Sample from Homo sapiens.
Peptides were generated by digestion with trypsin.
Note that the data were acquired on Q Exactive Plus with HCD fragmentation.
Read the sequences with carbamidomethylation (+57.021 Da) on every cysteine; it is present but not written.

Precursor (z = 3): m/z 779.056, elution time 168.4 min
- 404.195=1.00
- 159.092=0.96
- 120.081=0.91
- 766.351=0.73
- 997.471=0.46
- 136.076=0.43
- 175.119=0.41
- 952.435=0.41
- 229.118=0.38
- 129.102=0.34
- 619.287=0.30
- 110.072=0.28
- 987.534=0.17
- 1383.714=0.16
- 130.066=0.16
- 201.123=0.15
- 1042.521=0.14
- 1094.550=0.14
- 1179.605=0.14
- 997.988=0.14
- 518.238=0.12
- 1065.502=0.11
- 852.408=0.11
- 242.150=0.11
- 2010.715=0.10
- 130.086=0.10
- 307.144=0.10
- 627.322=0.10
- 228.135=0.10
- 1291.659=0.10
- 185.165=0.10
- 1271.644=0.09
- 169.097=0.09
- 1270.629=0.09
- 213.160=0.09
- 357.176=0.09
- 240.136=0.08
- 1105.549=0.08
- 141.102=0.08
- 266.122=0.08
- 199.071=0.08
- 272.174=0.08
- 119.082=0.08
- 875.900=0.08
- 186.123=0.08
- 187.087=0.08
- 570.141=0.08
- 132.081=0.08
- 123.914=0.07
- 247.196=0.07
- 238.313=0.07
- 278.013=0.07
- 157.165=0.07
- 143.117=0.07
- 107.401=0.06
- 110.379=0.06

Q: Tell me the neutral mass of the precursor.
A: The m/z less the proton mass (1.00728), all multiplied by 3, is 2334.146 Da.

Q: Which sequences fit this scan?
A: LDLPNRPETSFLWFTNPCK
Confidence in the match: firm

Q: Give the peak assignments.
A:
m/z 120.081: Imm-F
m/z 129.102: y1-H2O
m/z 130.086: y1-NH3
m/z 159.092: Imm-W
m/z 201.123: a2
m/z 229.118: b2
m/z 307.144: y2
m/z 404.195: y3
m/z 518.238: y4
m/z 619.287: y5
m/z 627.322: b11-NH3^2+
m/z 766.351: y6
m/z 952.435: y7
m/z 997.471: y16^2+
m/z 1065.502: y8
m/z 1105.549: b10-H2O
m/z 1270.629: b11
m/z 1383.714: b12

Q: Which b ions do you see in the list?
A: b2, b11 and b12.

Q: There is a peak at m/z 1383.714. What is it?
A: Peak m/z 1383.714 -> b12: the first 12 residues (LDLPNRPETSFL), charge 1+.

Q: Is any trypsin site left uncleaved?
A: None.

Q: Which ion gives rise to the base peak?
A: Peak m/z 404.195 -> y3: the last 3 residues (PCK), charge 1+.